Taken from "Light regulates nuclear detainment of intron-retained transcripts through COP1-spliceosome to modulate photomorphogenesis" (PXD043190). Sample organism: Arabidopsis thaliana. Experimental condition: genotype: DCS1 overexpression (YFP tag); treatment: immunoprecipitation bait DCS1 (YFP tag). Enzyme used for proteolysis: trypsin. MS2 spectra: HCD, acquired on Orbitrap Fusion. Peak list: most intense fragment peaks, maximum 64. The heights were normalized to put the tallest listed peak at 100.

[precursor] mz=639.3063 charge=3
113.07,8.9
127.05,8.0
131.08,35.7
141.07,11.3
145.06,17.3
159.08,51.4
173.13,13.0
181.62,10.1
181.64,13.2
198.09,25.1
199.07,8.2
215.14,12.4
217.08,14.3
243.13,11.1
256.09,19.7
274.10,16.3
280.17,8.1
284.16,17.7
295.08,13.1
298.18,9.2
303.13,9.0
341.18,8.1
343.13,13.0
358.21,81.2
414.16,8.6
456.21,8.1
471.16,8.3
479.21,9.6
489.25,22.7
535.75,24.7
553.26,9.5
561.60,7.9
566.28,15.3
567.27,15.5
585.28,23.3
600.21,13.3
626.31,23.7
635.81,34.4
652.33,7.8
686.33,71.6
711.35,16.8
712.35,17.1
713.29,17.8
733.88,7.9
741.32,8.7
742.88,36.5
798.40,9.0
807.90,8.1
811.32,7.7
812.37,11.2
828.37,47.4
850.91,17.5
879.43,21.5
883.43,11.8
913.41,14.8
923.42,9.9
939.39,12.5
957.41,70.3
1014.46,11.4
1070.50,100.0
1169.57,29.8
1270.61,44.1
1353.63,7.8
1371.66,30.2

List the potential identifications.
ASGSELTTVLESDHMPNK (very strong)

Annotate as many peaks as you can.
127.05: int(SG-H2O), 131.08: y2^2+, 141.07: b2-H2O, 145.06: int(SG), 159.08: b2, 198.09: b3-H2O, 199.07: int(SE-H2O), 215.14: int(LT), 217.08: int(SE), 243.13: int(EL), 256.09: int(GSE-H2O), 274.10: int(GSE), 303.13: b4, 341.18: y3-NH3, 358.21: y3, 414.16: b5-H2O, 479.21: y8^2+, 489.25: y4, 535.75: y9^2+, 585.28: y10^2+, 626.31: y5, 635.81: y11^2+, 686.33: y12^2+, 742.88: y13^2+, 798.40: y14-H2O^2+, 828.37: y7, 850.91: y15^2+, 879.43: y16^2+, 957.41: y8, 1070.50: y9, 1169.57: y10, 1270.61: y11, 1371.66: y12

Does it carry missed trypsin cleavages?
No missed sites.

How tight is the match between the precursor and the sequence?
Theoretical m/z 639.3070; mass error -1.2 ppm.

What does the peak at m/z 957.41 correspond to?
That peak, m/z 957.41, is y8: the last 8 residues (ESDHMPNK), charge 1+.

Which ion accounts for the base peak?
Assignment for m/z 1070.50: y9, i.e. the last 9 residues (LESDHMPNK), charge 1+.